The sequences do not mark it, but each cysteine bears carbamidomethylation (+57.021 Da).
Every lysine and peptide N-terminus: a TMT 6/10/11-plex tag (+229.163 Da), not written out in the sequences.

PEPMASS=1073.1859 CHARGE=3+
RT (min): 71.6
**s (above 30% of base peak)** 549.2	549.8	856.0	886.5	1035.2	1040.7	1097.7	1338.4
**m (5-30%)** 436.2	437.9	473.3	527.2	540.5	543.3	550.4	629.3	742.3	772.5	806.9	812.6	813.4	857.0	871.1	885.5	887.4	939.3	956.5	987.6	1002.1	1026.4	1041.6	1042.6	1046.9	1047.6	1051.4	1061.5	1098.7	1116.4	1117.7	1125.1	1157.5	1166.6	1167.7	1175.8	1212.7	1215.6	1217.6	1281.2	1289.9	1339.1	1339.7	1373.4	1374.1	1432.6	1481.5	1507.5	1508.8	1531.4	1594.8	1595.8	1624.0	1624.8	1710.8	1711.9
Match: EALPMDTEVYESPY(ph)ADPEEIRPK
Confidence: 0.85
Close rivals: EALPMDTEVYES(ph)PYADPEEIRPK (prob. 0.15)
Modifications: phosphorylation on Y14; Elemental formula: C134[13C]8H220N29[15N]2O49PS; Matched intensity: 48%; From protein: Tyrosine-protein kinase SYK (SYK, P43405); Location: 339-361; Neutral mass: 3216.536 Da
Peaks accounted for for the first candidate: {"549.2": "y7^2+", "856.0": "y12^2+", "1097.7": "y7", "886.5": "b6", "1338.4": "y20^2+", "1166.6": "y17^2+", "1002.1": "y14^2+", "1051.4": "y15^2+", "1215.6": "b9", "1373.4": "b21^2+", "887.4": "b6 M+1", "1116.4": "b8 or y16^2+", "543.3": "b3", "473.3": "y2", "1098.7": "y7 M+1", "812.6": "y11^2+", "629.3": "y3", "1594.8": "b12", "1711.9": "y12 M+1", "1710.8": "y12", "1157.5": "y17-H2O^2+", "1289.9": "y19^2+", "436.2": "y5^2+", "1595.8": "b12 M+1", "987.6": "b7", "1212.7": "y8"}

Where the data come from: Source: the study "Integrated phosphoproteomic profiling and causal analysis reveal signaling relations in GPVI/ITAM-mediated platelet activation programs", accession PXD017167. Derived from Homo sapiens. Sample details: material: washed platelets; clinical group: healthy; extract: phosphotyrosine immunoaffinity enriched peptides. The proteins were cleaved with trypsin. Setup: Orbitrap Fusion ETD, CID. Fragment tolerance: 0.5 m/z.